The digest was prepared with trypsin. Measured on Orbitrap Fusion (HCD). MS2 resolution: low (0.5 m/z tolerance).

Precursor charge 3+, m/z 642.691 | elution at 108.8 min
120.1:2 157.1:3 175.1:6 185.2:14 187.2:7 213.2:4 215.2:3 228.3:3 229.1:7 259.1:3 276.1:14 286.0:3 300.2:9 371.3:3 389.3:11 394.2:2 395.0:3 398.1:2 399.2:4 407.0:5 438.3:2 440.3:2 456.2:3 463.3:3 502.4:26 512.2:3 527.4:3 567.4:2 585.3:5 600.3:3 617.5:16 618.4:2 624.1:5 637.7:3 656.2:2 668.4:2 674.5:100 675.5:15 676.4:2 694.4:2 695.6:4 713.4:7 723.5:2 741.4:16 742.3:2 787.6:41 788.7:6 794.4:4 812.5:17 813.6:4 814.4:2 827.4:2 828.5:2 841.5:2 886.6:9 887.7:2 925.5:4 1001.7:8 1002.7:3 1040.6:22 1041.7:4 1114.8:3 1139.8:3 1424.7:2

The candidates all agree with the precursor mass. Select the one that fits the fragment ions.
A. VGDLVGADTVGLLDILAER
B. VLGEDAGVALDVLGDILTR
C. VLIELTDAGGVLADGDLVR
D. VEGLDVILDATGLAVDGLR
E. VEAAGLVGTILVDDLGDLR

Option B. Matches among the b and y ions: 4 for A, 21 for B, 5 for C, 4 for D and 5 for E.

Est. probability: 0.99
Fragment matches:
- 157.1: y1-H2O
- 175.1: y1
- 185.2: a2
- 213.2: b2
- 276.1: y2
- 389.3: y3
- 399.2: b4
- 407.0: b9^2+
- 463.3: b10^2+
- 502.4: y4
- 585.3: b6
- 617.5: y5
- 618.4: y5 iso1
- 674.5: y6
- 675.5: y6 iso1
- 741.4: b8
- 742.3: b8 iso1
- 787.6: y7
- 788.7: y7 iso1
- 794.4: b9-H2O
- 812.5: b9
- 813.6: b9 iso1
- 886.6: y8
- 887.7: y8 iso1
- 925.5: b10
- 1001.7: y9
- 1002.7: y9 iso1
- 1040.6: b11
- 1041.7: b11 iso1
- 1114.8: y10
- 1139.8: b12
- 1424.7: b15